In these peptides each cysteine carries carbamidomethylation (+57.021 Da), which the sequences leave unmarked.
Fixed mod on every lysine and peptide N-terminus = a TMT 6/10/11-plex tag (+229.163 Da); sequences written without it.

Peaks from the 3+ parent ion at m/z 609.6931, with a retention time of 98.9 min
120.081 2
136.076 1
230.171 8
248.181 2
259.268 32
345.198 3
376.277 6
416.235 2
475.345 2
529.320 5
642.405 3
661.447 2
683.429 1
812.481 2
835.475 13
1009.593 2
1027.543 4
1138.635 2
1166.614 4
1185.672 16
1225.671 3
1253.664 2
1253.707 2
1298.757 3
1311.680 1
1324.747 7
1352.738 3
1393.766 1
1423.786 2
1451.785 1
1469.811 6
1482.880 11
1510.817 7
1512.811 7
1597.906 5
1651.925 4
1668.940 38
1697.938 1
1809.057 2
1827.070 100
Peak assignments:
136.076: imm Y
230.171: intact tag
345.198: b1
376.277: y1
416.235: b2
475.345: y2
529.320: b3
642.405: b4
661.447: y4
1185.672: y8
1225.671: a9
1253.664: b9
1298.757: y9
1352.738: b10
1482.880: y11
1827.070: prec
Ranked matches:
  DALIPYIESVVK and a sodium ion in place of a proton (+21.982 Da), position not fixed by the fragments, probability 0.90
Organism: Bacillus subtilis

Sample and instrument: The sample is from Bacillus subtilis PY79. Recorded for this sample: strain: PY79; material: mature spores; extract: high pH reversed-phase peptide fraction; fraction: 5. Digested with trypsin. The instrument was Orbitrap Fusion.